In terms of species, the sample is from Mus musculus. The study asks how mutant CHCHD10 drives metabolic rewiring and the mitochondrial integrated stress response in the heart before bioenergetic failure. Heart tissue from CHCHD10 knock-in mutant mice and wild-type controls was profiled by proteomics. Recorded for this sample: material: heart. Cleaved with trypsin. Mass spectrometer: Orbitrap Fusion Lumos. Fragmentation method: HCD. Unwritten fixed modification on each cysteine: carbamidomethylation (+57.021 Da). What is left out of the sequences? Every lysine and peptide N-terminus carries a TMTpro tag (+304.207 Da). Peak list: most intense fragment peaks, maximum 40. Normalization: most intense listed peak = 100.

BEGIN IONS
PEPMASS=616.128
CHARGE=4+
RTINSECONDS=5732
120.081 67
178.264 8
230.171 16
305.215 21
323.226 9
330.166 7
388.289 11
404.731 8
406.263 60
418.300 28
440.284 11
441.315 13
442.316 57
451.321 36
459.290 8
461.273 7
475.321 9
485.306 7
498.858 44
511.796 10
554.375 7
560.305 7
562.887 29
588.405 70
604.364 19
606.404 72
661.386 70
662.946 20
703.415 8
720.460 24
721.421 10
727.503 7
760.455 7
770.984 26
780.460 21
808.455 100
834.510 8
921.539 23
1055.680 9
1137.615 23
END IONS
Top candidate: IGEGFLTDLSQLKK, probability 0.99
PTMs: only the fixed ones
Calculated monoisotopic mass: 2460.4773 Da
Matched intensity: 70%
Cleavages seen: 13 of 13
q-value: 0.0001
Explained peaks: 120.081 [immonium F] | 305.215 [intact tag] | 330.166 [LTD internal] | 418.300 [b(1)] | 442.316 [y(2)++] | 451.321 [y(1)] | 475.321 [b(2)] | 498.858 [y(3)++] | 554.375 [y(4)-NH3++] | 562.887 [y(4)++] | 604.364 [b(3)] | 606.404 [y(5)++] | 661.386 [b(4)] | 662.946 [y(6)++] | 720.460 [y(7)++] | 770.984 [y(8)++] | 780.460 [a(5)] | 808.455 [b(5)] | 921.539 [b(6)] | 1137.615 [b(8)]